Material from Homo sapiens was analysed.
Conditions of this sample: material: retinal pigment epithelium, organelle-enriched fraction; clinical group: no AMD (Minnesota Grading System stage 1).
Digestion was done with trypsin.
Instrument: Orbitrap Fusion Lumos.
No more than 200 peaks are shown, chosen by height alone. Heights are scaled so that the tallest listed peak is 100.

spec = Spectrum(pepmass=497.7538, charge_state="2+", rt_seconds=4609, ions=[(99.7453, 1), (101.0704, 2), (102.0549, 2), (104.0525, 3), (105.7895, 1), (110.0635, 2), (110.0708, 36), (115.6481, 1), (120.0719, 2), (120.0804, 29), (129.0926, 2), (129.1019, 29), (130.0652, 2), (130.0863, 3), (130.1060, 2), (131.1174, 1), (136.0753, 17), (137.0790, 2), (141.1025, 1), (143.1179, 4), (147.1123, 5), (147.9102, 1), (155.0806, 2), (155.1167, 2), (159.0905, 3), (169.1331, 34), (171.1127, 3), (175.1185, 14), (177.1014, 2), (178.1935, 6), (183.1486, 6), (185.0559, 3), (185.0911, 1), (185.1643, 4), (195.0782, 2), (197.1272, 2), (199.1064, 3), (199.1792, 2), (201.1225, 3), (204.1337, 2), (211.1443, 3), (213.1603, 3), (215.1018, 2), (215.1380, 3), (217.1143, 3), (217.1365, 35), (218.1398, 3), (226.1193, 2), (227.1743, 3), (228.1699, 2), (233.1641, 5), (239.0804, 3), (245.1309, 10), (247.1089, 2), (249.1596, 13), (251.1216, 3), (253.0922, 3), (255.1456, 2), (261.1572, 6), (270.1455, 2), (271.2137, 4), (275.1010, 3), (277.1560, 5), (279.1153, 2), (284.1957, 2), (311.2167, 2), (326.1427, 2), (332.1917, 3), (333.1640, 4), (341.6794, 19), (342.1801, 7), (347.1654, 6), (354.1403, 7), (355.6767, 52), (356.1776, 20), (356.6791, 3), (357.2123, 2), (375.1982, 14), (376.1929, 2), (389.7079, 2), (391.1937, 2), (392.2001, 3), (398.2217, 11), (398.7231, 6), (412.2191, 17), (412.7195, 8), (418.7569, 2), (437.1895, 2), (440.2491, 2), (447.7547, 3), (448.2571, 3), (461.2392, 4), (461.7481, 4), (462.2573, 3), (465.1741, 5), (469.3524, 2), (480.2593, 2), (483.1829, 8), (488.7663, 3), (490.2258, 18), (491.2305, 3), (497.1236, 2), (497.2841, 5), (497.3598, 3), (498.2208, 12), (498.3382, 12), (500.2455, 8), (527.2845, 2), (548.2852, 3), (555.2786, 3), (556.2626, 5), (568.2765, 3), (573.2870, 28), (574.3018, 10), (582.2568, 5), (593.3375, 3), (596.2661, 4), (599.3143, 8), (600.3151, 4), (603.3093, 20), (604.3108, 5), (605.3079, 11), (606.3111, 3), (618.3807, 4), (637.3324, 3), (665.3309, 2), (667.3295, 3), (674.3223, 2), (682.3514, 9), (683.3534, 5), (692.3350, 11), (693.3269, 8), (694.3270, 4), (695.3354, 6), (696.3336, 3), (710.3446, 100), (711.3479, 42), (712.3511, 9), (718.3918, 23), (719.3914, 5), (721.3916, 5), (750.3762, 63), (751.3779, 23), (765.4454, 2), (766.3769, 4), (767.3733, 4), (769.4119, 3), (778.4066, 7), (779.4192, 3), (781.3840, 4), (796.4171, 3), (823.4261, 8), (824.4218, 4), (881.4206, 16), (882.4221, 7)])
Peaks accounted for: 750.3762 (y6), 217.1365 (a2), 120.0804 (immonium F), 751.3779 (y6 iso1), 603.3093 (y5), 490.2258 (y4), 881.4206 (y7), 175.1185 (y1), 375.1982 (y3), 245.1309 (b2), 882.4221 (y7 iso1), 604.3108 (y5 iso1), 218.1398 (a2 iso1), 491.2305 (y4 iso1), 392.2001 (b3), 104.0525 (immonium M), 102.0549 (immonium E)
Rank 1: LMFLDAER (99%)
PTMs: none
Calculated monoisotopic mass: 993.4954 Da
Bond coverage: 6 of 7
Taxon: Homo sapiens
Stretches of unproven order: A6-E7